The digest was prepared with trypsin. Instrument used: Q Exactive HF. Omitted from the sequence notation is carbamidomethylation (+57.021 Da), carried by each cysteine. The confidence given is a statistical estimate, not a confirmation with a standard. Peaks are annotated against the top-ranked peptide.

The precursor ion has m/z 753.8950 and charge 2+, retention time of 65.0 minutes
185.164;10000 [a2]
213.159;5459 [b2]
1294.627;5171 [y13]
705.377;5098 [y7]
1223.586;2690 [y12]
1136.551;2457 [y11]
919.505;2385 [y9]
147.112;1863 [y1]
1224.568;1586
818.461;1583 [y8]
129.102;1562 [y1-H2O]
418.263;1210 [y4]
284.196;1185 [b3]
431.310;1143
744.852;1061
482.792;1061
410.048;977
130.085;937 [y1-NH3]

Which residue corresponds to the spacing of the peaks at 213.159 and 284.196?
Gap of 71.037 observed, consistent with residue mass 71.037 for alanine (A).

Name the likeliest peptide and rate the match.
VIASGCTLGTESLAK
Estimated confidence: almost certain, 99%
Lower-ranked matches: none

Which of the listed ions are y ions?
y1, y4, y7, y8, y9, y11, y12 and y13.

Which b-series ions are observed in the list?
b2 and b3.

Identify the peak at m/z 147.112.
For m/z 147.112, the assignment is y1: the last residue (K), charge 1+.

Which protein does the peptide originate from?
Delta-aminolevulinic acid dehydratase (BATR1942_06640, A0ABM5LWM0), residues 108 to 122.